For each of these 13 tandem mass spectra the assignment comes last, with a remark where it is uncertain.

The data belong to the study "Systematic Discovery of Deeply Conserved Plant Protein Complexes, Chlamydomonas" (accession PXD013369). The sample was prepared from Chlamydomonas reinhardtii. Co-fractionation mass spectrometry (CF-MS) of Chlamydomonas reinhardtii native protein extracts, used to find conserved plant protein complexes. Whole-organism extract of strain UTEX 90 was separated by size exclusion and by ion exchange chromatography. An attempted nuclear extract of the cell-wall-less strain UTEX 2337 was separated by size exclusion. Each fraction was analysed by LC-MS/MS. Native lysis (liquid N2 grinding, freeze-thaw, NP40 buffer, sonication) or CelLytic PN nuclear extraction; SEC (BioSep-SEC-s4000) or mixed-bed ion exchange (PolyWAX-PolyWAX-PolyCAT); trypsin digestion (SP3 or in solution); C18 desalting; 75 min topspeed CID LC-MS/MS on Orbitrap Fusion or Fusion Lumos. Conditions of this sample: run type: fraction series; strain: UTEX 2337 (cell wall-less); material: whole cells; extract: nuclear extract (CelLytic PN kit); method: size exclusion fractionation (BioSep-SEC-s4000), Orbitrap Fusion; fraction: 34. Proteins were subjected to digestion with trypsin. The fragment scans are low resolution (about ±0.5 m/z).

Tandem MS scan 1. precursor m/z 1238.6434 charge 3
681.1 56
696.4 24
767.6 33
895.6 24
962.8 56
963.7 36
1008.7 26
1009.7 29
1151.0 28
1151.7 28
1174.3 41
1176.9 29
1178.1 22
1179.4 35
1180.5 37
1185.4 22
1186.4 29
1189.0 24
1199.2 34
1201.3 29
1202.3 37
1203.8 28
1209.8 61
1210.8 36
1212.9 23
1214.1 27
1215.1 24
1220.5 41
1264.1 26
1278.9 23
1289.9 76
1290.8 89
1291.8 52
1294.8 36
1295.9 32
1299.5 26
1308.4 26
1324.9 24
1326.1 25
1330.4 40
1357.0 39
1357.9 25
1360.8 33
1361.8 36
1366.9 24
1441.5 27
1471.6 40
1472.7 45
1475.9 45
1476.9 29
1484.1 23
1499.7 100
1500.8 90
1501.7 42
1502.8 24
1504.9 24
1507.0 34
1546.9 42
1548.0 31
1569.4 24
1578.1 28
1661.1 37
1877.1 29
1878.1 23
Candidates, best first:
#1 RGPTGIIGTNLVDAEETAGSLLADAPALLQAHGAAAGGR isolated at M+2 (0.75)
#2 RGPTGIIGTN[Deamidated]LVDAEETAGSLLADAPALLQAHGAAAGGR isolated at M+1 (0.15)
Species: Chlamydomonas reinhardtii
Fragment annotation (first sequence): 1289.9 = y14, 1209.8 = y26 2+, 681.1 = y15 2+, 1475.9 = y16, 1546.9 = y17, 1174.3 = y25 2+, 1294.8 = b13, 1360.8 = y15, 767.6 = y9, 1295.9 = b13 isotope, 1548.0 = y17 isotope, 1176.9 = b24 2+, 1476.9 = y16 isotope, 1008.7 = y11, 696.4 = y8, 895.6 = y10

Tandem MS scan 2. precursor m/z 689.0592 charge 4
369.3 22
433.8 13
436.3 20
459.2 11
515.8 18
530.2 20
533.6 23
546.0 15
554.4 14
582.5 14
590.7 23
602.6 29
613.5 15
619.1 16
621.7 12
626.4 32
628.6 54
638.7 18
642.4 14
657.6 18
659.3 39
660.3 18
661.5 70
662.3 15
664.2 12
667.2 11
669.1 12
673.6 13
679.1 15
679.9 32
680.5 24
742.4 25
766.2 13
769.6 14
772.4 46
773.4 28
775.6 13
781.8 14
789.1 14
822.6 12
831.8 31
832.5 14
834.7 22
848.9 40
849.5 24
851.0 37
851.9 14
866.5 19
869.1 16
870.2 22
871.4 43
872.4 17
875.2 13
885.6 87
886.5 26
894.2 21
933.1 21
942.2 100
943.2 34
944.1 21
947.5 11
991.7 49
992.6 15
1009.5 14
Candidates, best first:
#1 SYC[Carbamidomethyl]GHGIGDLFHC[Carbamidomethyl]APNVPHYAHNK isolated at M+2 (0.60)
Fragment annotation: 991.7 = b18 2+, 866.5 = y7, 947.5 = b9 or y8-H2O

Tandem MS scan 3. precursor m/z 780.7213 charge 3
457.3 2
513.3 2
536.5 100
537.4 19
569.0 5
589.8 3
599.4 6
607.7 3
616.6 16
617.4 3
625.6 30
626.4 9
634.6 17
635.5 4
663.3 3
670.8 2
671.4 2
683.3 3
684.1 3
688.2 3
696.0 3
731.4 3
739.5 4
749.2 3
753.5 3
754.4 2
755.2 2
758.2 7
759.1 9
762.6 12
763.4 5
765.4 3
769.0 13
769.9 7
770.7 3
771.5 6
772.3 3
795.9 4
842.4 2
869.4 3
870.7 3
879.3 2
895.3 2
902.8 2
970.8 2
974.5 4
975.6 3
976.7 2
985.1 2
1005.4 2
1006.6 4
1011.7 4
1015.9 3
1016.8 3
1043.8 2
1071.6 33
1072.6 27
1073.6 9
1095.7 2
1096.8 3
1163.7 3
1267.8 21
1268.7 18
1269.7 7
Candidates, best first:
#1 GGATIPHNFTVTAPPYDPAAGQR isolated at M+2 (0.80)
Fragment annotation: 536.5 = y10 2+, 1071.6 = y10, 625.6 = b13-H2O 2+, 1072.6 = y10 isotope, 1267.8 = b13, 1268.7 = b13 isotope, 634.6 = b13 2+, 599.4 = y6, 974.5 = y9, 975.6 = y9 isotope, 1095.7 = b11

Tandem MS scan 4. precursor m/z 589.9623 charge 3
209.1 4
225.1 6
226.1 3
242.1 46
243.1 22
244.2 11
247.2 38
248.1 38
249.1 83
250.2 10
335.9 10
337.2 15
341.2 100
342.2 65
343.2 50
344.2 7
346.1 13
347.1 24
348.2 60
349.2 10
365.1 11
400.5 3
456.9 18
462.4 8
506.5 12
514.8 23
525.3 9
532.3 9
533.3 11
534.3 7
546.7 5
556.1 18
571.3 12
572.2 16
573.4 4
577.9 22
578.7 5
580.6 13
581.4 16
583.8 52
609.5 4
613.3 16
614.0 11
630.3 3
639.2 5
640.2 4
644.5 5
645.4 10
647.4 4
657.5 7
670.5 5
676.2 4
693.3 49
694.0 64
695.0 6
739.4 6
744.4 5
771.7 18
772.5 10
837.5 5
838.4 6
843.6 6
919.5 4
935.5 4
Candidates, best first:
#1 QPGVC[Carbamidomethyl]DVVLEHASISR isolated at M+1 (0.99)
Calculated monoisotopic mass: 1765.8781 Da
Species: Chlamydomonas reinhardtii
Order not shown by the fragments: Q1-P2, G3-V4, L9-E10, S13-R16
Fragment annotation: 583.8 = precursor-H2O 3+, 693.3 = y12 2+, 514.8 = y14 3+, 456.9 = y8 2+, 771.7 = y14 2+, 556.1 = y10 2+, 613.3 = y11 2+, 506.5 = y9 2+, 365.1 = b4-NH3 or y10-H2O 3+, 533.3 = y5, 335.9 = y6 2+, 525.3 = b5-NH3, 462.4 = y4, 838.4 = b8-NH3, 739.4 = b7-NH3, 639.2 = b6-H2O, 670.5 = y6, 837.5 = b8-H2O, 209.1 = b2-NH3

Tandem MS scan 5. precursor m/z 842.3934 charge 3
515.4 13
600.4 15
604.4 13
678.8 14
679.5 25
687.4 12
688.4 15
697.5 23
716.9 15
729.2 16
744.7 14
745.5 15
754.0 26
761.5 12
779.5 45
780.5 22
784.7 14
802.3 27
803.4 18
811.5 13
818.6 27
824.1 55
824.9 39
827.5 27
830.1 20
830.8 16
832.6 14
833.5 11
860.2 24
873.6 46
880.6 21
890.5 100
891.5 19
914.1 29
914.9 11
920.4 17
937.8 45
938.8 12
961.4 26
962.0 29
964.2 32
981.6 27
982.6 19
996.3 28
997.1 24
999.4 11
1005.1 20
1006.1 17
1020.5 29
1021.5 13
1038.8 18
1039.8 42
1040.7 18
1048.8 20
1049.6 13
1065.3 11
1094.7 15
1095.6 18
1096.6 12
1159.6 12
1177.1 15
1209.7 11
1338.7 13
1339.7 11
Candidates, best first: unassigned

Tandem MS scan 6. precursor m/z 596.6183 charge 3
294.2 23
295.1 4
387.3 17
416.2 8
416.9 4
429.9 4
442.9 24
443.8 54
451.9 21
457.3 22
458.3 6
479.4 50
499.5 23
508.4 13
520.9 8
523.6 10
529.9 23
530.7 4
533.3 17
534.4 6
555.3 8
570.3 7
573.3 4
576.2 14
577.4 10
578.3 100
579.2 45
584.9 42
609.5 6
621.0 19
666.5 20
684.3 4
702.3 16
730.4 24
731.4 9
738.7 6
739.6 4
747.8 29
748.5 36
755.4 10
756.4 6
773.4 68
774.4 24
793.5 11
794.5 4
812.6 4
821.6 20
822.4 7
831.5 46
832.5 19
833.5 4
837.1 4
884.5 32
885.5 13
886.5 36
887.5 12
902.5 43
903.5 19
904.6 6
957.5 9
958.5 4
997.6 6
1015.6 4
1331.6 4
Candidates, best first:
#1 PSTATDEAIATC[Carbamidomethyl]LYFK (0.99)
Calculated monoisotopic mass: 1786.8448 Da
Species: Chlamydomonas reinhardtii
Order not shown by the fragments: P1-T5
Fragment annotation: 773.4 = b8, 443.8 = b9 2+, 479.4 = b10 2+, 831.5 = y6, 902.5 = y7, 886.5 = b9, 884.5 = y7-H2O, 747.8 = b14 2+, 730.4 = y5, 774.4 = b8 isotope, 294.2 = y2, 499.5 = y8-H2O 2+, 529.9 = b11 2+, 457.3 = y3, 451.9 = y7 2+, 666.5 = b13 2+, 821.6 = b15 2+, 832.5 = y6 isotope, 903.5 = y7 isotope, 387.3 = b8 2+, 702.3 = b7, 508.4 = y8 2+, 885.5 = y7-H2O isotope, 887.5 = b9 isotope, 793.5 = y14-H2O 2+, 755.4 = b8-H2O, 957.5 = b10, 731.4 = y5 isotope, 555.3 = b6-H2O, 416.2 = y6 2+, 520.9 = b11-H2O 2+, 570.3 = y4, 997.6 = y8-H2O, 756.4 = b8-H2O isotope, 458.3 = b5, 1015.6 = y8, 812.6 = b15-H2O 2+, 958.5 = b10 isotope, 1331.6 = b13, 573.3 = b6, 684.3 = b7-H2O, 837.1 = y15-H2O 2+

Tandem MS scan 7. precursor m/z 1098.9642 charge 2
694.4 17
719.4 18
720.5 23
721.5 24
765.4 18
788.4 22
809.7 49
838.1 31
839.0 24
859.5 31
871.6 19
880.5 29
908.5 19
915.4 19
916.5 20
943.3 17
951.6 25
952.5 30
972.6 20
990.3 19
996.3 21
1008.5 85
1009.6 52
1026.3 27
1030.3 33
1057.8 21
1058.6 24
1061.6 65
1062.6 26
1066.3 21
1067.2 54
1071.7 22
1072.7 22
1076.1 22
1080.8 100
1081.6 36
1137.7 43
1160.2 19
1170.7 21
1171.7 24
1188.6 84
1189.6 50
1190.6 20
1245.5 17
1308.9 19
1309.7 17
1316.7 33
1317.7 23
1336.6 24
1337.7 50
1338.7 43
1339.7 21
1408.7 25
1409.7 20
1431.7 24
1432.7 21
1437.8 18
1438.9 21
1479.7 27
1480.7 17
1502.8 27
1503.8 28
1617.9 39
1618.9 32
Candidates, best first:
#1 AIMSEGGAAADDVGADAGGSGAASST isolated at M+1 (0.90)
Calculated monoisotopic mass: 2194.9284 Da
Species: Chlamydomonas reinhardtii
Order not shown by the fragments: A1-A8, D11-V13, G18-T26
Fragment annotation: 1008.5 = y13, 1188.6 = b13, 1009.6 = y13 isotope, 1337.7 = y16, 1189.6 = b13 isotope, 1338.7 = y16 isotope, 1316.7 = b15, 859.5 = b10, 880.5 = y11, 1503.8 = b17 isotope, 1502.8 = b17, 1479.7 = y18, 951.6 = y12, 1408.7 = y17, 1431.7 = b16, 1317.7 = b15 isotope, 788.4 = b9, 1432.7 = b16 isotope, 1170.7 = b13-H2O, 1409.7 = y17 isotope, 765.4 = y10, 694.4 = y9, 1480.7 = y18 isotope, 1245.5 = b14

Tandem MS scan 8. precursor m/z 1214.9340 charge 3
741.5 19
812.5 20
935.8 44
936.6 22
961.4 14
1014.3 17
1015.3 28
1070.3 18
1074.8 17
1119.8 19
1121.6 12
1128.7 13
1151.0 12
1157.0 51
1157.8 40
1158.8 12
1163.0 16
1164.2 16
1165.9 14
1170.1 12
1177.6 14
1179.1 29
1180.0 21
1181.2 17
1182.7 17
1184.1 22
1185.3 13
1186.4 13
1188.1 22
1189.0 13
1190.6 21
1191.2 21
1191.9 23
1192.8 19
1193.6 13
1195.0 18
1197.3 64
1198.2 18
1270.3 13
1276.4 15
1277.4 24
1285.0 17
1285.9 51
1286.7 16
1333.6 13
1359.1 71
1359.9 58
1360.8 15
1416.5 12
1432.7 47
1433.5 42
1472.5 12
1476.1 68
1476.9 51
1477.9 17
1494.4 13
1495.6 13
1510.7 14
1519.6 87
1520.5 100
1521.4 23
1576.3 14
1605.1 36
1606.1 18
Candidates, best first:
#1 ATDFGLSSFFQEGQ[Deamidated]VFTDIVGSAYYVAPEVLKR (0.75)
#2 ATDFGLSSFFQ[Deamidated]EGQVFTDIVGSAYYVAPEVLKR (0.15)
Species: Chlamydomonas reinhardtii
Fragment annotation (first sequence): 1519.6 = y27 2+, 1359.1 = y24 2+, 1476.1 = y26 2+, 1285.9 = y23 2+, 1157.0 = y21 2+, 1432.7 = y25 2+, 1605.1 = y29 2+, 812.5 = y7, 741.5 = y6, 1074.8 = y9, 1576.3 = y28 2+, 1128.7 = y20 2+, 1416.5 = b26 2+

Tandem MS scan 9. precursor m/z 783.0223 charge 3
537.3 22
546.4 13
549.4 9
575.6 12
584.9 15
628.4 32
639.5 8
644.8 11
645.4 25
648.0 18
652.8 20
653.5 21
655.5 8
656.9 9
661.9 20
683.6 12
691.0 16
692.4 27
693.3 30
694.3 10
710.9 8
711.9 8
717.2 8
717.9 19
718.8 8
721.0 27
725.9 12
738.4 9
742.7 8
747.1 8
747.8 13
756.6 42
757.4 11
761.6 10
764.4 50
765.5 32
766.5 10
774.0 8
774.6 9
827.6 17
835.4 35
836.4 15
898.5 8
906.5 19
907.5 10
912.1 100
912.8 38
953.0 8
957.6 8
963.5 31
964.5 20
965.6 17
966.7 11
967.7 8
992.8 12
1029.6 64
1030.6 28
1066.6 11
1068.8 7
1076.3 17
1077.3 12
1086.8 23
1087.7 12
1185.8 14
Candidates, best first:
#1 RMC[Carbamidomethyl]VSTYQAASGAGAAAM[Oxidation]EELR isolated at M+1 (0.99)
Calculated monoisotopic mass: 2345.0562 Da
Species: Chlamydomonas reinhardtii
Order not shown by the fragments: R1-Y7, Q8-A9, M18-R22
Fragment annotation: 764.4 = y6, 756.6 = b15 2+, 835.4 = y7, 765.5 = y6 isotope, 628.4 = b11 2+, 963.5 = y9, 693.3 = y5, 692.4 = b13 2+, 721.0 = b14 2+, 1086.8 = b21 2+ or y21-H2O 2+, 964.5 = y9 isotope, 906.5 = y8, 827.6 = b17 2+, 584.9 = b10 2+, 836.4 = y7 isotope, 546.4 = y4 or y11 2+, 907.5 = y8 isotope, 694.3 = y5 isotope, 549.4 = b9 2+, 656.9 = b12 2+, 898.5 = b7

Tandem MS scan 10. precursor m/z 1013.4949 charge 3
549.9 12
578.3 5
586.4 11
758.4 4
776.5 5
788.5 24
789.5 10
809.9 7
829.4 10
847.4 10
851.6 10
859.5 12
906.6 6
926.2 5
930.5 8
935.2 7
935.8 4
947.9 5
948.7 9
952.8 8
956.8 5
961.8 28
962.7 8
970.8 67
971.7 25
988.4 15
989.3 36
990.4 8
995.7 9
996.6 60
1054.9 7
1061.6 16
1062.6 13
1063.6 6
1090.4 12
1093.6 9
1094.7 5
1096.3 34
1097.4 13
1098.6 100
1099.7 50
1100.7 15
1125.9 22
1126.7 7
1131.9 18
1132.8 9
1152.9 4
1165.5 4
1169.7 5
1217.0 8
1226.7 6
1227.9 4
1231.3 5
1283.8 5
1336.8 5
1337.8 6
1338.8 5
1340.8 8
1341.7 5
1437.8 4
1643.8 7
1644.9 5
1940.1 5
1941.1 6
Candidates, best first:
#1 ADAGSGFGLAPAKPGEEAAGGGAPAAAPISTDQK isolated at M+1 (0.90)
Calculated monoisotopic mass: 3036.4789 Da
Species: Chlamydomonas reinhardtii
Order not shown by the fragments: A1-F7, G8-L9, P11-K13, P14-A19, P24-A25, P28-I29, S30-K34
Fragment annotation: 1098.6 = y11, 970.8 = b23 2+, 1099.7 = y11 isotope, 1096.3 = y24 2+, 961.8 = b23-H2O 2+, 788.5 = y7, 1125.9 = b27 2+, 1131.9 = y25 2+, 859.5 = y8, 1090.4 = b26 2+, 549.9 = y11 2+, 829.4 = b10-H2O, 847.4 = b10, 789.5 = y7 isotope, 1217.0 = y27 2+, 1340.8 = y15, 930.5 = y9, 935.2 = b22 2+, 1054.9 = b25 2+, 1941.1 = b23 isotope, 906.6 = b21 2+, 1226.7 = y13, 776.5 = b9, 1169.7 = y12, 1940.1 = b23, 947.9 = y21 2+, 1341.7 = y15 isotope, 1283.8 = y14, 578.3 = y5, 758.4 = b9-H2O, 1227.9 = y13 isotope

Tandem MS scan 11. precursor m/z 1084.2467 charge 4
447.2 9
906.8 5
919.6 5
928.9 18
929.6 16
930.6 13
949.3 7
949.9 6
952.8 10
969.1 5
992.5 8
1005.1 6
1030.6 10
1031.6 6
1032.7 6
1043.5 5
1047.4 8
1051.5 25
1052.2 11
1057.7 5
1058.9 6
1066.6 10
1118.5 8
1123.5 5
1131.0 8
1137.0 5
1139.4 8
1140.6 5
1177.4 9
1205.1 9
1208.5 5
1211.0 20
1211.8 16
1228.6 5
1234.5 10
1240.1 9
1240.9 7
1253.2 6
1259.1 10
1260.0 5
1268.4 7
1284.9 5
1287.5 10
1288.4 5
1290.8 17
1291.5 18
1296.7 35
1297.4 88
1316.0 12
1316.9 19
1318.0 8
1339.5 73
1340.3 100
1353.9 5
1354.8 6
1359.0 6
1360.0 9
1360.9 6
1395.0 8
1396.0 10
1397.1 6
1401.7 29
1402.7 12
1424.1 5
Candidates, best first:
#1 VDNSGTSQALGGWKPKYESFQSFMAAGGADYYNTSGLKWN isolated at M+1 (0.25)
Fragment annotation: 1296.7 = b37 3+, 1401.7 = b14, 1402.7 = b14 isotope, 1030.6 = b11, 447.2 = y3, 1031.6 = b11 isotope, 1359.0 = b25 2+, 919.6 = y8, 1228.6 = y10-NH3

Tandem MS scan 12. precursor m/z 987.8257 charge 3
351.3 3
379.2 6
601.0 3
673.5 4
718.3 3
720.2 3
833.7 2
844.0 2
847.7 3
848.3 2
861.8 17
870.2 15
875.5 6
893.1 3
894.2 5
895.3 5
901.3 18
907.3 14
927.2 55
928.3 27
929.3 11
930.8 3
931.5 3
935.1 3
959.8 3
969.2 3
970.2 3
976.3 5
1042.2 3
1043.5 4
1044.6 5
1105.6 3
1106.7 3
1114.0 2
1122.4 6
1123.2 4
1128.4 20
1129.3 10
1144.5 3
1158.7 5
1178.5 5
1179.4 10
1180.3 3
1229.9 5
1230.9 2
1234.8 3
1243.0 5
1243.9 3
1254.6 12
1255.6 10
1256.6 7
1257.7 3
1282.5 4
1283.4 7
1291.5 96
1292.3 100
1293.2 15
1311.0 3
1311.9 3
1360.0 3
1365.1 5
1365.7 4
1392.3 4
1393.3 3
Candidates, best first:
#1 GLAHPQLC[Carbamidomethyl]LDAVQ[Deamidated]AGVERGGQEGLAAEGR isolated at M+1 (0.45)
#2 GLAHPQLC[Carbamidomethyl]LDAVQAGVERGGQEGLAAEGR isolated at M+2 (0.20)
#3 GLAHPQ[Deamidated]LC[Carbamidomethyl]LDAVQAGVERGGQEGLAAEGR isolated at M+1 (0.10)
#4 GLAHPQLC[Carbamidomethyl]LDAVQAGVERGGQ[Deamidated]EGLAAEGR isolated at M+1 (0.10)
Species: Chlamydomonas reinhardtii
Fragment annotation (first sequence): 1291.5 = y25 2+, 901.3 = y26-H2O 3+, 861.8 = y25 3+ or b26-H2O 3+, 907.3 = y26 3+, 1179.4 = y23 2+, 379.2 = b4, 1044.6 = y11, 1243.0 = y24 2+, 1158.7 = b11-H2O, 673.5 = y7, 1105.6 = b10, 893.1 = y18 2+, 1106.7 = b10 isotope

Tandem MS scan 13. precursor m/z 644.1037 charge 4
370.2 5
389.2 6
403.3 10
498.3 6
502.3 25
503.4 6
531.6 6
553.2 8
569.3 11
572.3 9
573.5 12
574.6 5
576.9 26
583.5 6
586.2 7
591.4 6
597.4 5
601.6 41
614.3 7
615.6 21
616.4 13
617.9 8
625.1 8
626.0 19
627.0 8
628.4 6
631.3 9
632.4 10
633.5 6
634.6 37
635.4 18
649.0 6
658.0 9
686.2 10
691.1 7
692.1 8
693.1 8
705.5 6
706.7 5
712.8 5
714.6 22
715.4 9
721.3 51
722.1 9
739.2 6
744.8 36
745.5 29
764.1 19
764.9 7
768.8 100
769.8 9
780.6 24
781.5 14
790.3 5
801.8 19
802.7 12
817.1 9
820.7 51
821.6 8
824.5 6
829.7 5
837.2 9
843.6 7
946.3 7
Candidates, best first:
#1 LGVAASEPSKPIKIDELAALAHEGR isolated at M+1 (0.95)
Calculated monoisotopic mass: 2571.4021 Da
Species: Chlamydomonas reinhardtii
Order not shown by the fragments: V3-A5, S6-E7, P8-K10, P11-L17, H22-R25
Fragment annotation: 768.8 = y14 2+ or y22 3+, 820.7 = y24 3+, 721.3 = y20 3+, 744.8 = y21 3+ or b15-H2O 2+, 801.8 = y23 3+, 569.3 = y5, 817.1 = y15 2+, 946.3 = b19 2+, 824.5 = y8, 498.3 = y4, 628.4 = b7